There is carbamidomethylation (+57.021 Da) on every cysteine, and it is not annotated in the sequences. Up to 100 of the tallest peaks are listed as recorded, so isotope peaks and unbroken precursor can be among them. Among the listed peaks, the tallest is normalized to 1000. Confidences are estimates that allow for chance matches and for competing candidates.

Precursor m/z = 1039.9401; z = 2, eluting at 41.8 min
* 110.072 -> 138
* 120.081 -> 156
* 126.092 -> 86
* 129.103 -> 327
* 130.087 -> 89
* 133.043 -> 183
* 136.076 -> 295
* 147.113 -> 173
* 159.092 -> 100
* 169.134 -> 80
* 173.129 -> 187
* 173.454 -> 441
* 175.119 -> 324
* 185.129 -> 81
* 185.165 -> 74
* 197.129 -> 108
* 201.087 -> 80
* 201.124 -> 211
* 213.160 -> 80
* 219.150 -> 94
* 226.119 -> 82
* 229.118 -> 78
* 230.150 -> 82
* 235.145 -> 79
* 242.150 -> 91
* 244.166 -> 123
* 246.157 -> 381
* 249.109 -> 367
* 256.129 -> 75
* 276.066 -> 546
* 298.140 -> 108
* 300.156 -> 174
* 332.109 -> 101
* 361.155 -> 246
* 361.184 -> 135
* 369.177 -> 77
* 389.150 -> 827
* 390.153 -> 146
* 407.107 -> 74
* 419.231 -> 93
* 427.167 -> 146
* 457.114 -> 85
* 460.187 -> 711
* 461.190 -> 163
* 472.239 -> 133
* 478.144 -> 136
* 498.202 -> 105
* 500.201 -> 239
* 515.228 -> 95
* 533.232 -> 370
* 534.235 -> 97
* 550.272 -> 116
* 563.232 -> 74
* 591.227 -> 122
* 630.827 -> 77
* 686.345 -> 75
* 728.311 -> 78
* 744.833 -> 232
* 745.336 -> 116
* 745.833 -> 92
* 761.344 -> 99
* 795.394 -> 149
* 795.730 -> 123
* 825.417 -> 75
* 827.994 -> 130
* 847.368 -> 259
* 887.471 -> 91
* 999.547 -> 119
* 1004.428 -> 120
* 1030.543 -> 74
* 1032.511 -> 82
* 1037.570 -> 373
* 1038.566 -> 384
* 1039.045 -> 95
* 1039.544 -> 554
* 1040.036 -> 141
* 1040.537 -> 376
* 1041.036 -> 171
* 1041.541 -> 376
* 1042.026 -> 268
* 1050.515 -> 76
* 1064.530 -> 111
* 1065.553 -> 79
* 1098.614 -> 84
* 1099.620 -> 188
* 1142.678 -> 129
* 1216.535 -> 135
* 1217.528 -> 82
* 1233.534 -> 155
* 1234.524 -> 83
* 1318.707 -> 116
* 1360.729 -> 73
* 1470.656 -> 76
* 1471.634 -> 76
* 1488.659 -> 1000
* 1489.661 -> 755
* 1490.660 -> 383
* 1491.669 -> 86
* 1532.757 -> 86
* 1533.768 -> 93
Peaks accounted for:
y1	175.119
y2	246.157
y3	361.184
y5	533.232
y7	761.344
y9	1004.428
y11	1233.534
y14	1488.659
y14++	744.833
b2	276.066
b3	389.150
b4	460.187
b5	591.227
y14-H2O	1470.656
y14-NH3	1471.634
a1	133.043
a3	361.155
a5	563.232
PSA internal	256.129
DIA internal	300.156
b3 M+1	390.153
b4 M+1	461.190
y5 M+1	534.235
y14++ M+1	745.336
y14++ M+2	745.833
y14 M+1	1489.661
y14 M+2	1490.660
y14 M+3	1491.669
Proposed peptide: CDIAMPSATQNELDGDDAR
Reliability: 50%
Other contenders: CDIAMPSATQNEIDGDDAR - 50%

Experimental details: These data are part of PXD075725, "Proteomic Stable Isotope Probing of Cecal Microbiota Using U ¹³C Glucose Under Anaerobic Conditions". The sample: organism: mouse cecal microbiota; treatment: 100% U-13C glucose labelling; medium: deoxygenated M9 medium with 0.3 g/L sodium thioglycolate; setting: anaerobic incubation. The digesting enzyme was trypsin. Instrument: Orbitrap Fusion Lumos; fragmentation: HCD.